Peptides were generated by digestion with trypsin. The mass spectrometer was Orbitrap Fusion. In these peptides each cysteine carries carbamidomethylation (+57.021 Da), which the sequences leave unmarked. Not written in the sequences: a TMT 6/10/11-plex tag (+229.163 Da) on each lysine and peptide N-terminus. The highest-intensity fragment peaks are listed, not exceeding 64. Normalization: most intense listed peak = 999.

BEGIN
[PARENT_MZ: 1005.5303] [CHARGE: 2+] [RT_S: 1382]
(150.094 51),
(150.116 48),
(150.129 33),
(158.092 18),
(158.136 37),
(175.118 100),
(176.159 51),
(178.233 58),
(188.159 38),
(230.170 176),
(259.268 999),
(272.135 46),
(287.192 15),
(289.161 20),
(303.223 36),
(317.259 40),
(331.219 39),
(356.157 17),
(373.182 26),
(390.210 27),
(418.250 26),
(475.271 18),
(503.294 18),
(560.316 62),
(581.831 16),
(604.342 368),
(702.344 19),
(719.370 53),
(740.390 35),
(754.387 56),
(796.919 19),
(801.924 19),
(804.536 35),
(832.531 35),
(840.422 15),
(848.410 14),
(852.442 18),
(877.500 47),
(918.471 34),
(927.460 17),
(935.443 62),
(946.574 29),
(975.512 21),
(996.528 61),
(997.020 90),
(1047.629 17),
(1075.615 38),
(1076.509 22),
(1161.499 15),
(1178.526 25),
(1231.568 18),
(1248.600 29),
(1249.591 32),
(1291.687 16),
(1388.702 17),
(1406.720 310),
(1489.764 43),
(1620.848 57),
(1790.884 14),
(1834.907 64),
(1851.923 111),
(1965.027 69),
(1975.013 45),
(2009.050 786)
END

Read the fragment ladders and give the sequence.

The precursor at m/z 1005.5303 with charge 2+ has a neutral mass of 2009.046 Da.

We read the y series from the C-terminus, starting from water plus a proton (19.018):
y1 175.118: +156.100 = R
y2 289.161: +114.043 = N
y3 390.210: +101.049 = T
y4 503.294: +113.084 = L/I
y5 604.342: +101.048 = T
y6 719.370: +115.028 = D
y7 848.410: +129.040 = E
y8 935.443: +87.033 = S
y10 1178.526: +243.083 = a gap (could be D + Q, or E + N, or G + W, in either order)
From the last y ion to the whole peptide (MH+): 831.53 = an unread stretch

b series | from N-terminus | start H+ (1.007):
b1 331.219: +330.212 = T with the terminal +229.16
b2 418.250: +87.031 = S
b3 475.271: +57.021 = G
b4 832.531: +357.260 = K(+229.16)
b5 946.574: +114.043 = N
b6 1075.615: +129.041 = E
b8 1291.687: +216.072 = a gap (could be D + T, or E + S, in either order)
b9 1406.720: +115.033 = D
b11 1620.848: +214.128 = a gap (could be L/I + T, in either order)
The gap from the last b ion to the whole peptide (MH+, less water) is 371.19, which corresponds to an unread stretch

Assigned peptide TSGKNESEDTLTNR, theoretical mass 2009.043 Da. The masses do not tell L from I, so that choice is not read from the ladders.

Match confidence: confident, 99%
Marked peaks: [(158.092, "y1-NH3"), (175.118, "y1"), (230.170, "tag ion"), (272.135, "y2-NH3"), (289.161, "y2"), (303.223, "a1"), (331.219, "b1"), (373.182, "y3-NH3"), (390.210, "y3"), (418.250, "b2"), (475.271, "b3"), (503.294, "y4"), (581.831, "b7²⁺"), (604.342, "y5"), (702.344, "y6-NH3"), (719.370, "y6"), (754.387, "b10²⁺"), (801.924, "b11-H2O²⁺"), (804.536, "a4"), (832.531, "b4"), (840.422, "y13²⁺"), (848.410, "y7"), (852.442, "b12-H2O²⁺"), (918.471, "b13²⁺"), (935.443, "y8"), (946.574, "b5"), (996.528, "precursor-H2O²⁺"), (997.020, "precursor-NH3²⁺"), (1075.615, "b6"), (1161.499, "y10-NH3"), (1178.526, "y10"), (1291.687, "b8"), (1388.702, "b9-H2O"), (1406.720, "b9"), (1489.764, "b10-H2O"), (1620.848, "b11")]